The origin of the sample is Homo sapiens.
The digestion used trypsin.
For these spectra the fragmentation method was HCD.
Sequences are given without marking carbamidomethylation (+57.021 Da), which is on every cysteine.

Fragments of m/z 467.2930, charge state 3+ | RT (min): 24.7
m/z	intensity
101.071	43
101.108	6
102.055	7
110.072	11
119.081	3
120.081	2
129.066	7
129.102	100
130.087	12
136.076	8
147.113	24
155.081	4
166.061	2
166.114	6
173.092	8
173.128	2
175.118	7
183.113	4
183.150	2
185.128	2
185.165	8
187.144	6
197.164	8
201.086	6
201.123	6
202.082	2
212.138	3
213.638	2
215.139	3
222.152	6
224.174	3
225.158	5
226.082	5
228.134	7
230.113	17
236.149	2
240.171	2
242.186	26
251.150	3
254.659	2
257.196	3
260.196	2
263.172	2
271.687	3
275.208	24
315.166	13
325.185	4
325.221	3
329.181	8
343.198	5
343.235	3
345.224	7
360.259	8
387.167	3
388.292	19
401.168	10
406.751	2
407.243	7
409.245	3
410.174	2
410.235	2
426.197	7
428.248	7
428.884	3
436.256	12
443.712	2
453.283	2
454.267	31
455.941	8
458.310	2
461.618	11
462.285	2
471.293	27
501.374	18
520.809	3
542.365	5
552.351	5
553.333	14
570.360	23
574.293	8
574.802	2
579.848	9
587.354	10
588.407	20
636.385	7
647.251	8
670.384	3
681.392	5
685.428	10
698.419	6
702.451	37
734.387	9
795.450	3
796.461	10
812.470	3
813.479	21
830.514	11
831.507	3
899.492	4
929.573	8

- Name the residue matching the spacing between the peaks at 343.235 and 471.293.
  The gap equals 128.058 and corresponds to glutamine (Q), which has a residue mass of 128.059.

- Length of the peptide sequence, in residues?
  The peptide is 12 residues long.

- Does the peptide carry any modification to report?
  No reportable modification.

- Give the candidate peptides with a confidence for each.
  KLTQVQNSLLKK
Posterior probability: 99%

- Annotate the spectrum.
    129.102 y1-H2O
  101.071 immonium Q
  702.451 y6
  454.267 b4-NH3
  471.293 b4
  242.186 b2
  275.208 y2
  147.113 y1
  570.360 b5
  813.479 y7-NH3
  588.407 y5
  388.292 y3
  501.374 y4
  230.113 internal TQ
  553.333 b5-NH3
  315.166 internal NSL
  130.087 y1-NH3
  830.514 y7
  461.618 precursor-NH3³⁺
  685.428 y6-NH3
  579.848 y10²⁺
  929.573 y8
  329.181 internal TQV
  636.385 y11²⁺
  228.134 internal QV
  428.248 internal NSLL
  407.243 y7-NH3²⁺
  187.144 internal LT-CO
  201.123 internal SL
  698.419 b6
  101.108 a1
  225.158 b2-NH3
  552.351 b5-H2O
  343.198 internal LTQ
  542.365 a5
  681.392 b6-NH3
  899.492 b8
  325.185 internal LTQ-H2O
  183.113 internal SL-H2O
  812.470 b7
  215.139 internal LT
  343.235 b3
  257.196 y2-H2O
  224.174 b2-H2O
  520.809 y9-NH3²⁺
  325.221 b3-H2O
  173.128 internal SL-CO
  453.283 b4-H2O
  202.082 internal NS
  236.149 b4²⁺
  406.751 y7-H2O²⁺

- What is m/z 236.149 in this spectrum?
  The peak at m/z 236.149 is b4²⁺: the first 4 residues (KLTQ), charge 2+.

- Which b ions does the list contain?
  b2, b3, b4, b5, b6, b7 and b8.

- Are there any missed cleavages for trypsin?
  2 skipped, after K1 and K11.